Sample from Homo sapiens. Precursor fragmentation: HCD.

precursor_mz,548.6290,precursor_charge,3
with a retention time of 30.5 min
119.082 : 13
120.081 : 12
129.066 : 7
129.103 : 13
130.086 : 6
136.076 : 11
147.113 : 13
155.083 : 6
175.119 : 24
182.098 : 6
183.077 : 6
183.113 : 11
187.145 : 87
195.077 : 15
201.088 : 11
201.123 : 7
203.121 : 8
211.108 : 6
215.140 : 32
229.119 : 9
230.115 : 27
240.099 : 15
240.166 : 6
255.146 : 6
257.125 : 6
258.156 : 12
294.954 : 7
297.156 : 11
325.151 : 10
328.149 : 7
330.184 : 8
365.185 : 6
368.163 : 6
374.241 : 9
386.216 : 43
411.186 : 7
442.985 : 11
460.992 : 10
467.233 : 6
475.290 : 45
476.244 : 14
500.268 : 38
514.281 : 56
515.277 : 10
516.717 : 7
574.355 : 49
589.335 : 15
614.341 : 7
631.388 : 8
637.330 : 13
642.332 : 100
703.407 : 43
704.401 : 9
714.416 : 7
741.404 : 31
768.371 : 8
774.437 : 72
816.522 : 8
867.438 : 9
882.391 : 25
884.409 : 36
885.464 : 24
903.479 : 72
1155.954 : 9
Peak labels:
  129.103 y1-H2O
  130.086 y1-NH3
  147.113 y1
  183.077 internal EA-H2O
  183.113 internal VT-H2O
  201.088 internal EA
  201.123 internal VT
  211.108 internal VE-H2O
  229.119 internal VE
  230.115 internal TQ
  257.125 internal QQ
  258.156 b2
  374.241 y3
  386.216 b3
  475.290 y4
  514.281 b4
  574.355 y5
  614.341 a5
  642.332 b5
  703.407 y6
  741.404 b6
  774.437 y7
  885.464 y8-H2O
  903.479 y8
Peptide candidates:
1. RTQQQVEAEVTNIK (0.99)
Mods: none
Taxon: Homo sapiens